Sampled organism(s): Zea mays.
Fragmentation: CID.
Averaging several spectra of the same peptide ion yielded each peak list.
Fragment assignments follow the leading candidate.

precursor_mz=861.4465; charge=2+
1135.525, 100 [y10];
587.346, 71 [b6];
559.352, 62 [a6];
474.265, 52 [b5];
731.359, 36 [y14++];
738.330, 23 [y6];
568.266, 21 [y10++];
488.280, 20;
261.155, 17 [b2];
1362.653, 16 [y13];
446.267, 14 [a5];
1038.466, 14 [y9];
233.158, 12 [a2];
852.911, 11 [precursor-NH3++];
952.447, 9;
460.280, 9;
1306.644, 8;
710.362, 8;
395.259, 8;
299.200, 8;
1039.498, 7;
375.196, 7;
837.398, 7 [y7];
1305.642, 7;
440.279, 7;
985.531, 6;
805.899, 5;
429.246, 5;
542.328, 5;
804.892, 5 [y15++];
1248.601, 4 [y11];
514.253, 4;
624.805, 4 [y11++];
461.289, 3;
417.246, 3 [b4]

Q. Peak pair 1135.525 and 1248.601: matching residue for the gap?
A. The peaks are 113.076 apart, matching leucine or isoleucine (L/I) with residue mass 113.084.

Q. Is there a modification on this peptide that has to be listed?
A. No, none to report.

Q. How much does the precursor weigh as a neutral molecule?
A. 1720.878 Da, from (m/z − 1.00728) × 2.

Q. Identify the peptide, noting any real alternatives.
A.
  IFVGGLPSNVTEADFR - 99%

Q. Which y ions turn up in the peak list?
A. y6, y7, y9, y10, y11, y13, y14 and y15.

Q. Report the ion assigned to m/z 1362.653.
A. The ion at m/z 1362.653 is y13, corresponding to the last 13 residues (GGLPSNVTEADFR), charge 1+.